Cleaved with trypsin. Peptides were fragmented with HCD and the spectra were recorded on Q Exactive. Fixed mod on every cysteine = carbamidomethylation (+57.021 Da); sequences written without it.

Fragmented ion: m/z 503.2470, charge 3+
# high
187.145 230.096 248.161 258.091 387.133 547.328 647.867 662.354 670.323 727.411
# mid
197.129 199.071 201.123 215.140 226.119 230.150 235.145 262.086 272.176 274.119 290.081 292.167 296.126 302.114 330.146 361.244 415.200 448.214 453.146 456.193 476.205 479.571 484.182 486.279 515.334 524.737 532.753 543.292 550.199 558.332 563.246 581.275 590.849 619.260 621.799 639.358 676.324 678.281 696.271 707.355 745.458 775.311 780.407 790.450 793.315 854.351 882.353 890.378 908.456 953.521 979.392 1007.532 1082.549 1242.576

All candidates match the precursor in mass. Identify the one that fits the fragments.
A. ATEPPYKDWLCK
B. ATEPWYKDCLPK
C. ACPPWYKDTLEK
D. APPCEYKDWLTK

Option D. Per candidate, the matched b and y ions number 0 for A, 0 for B, 2 for C and 10 for D.

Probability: 99%
Fragment annotation: [(230.150, "y2-18"), (248.161, "y2"), (361.244, "y3"), (387.133, "internal PCE"), (415.200, "internal DWL"), (453.146, "internal CEY"), (479.571, "y11^3"), (543.292, "internal KDWL"), (547.328, "y4"), (550.199, "internal PCEY"), (621.799, "y9^2"), (662.354, "y5"), (670.323, "y10^2"), (790.450, "y6"), (953.521, "y7"), (1082.549, "y8"), (1242.576, "y9")]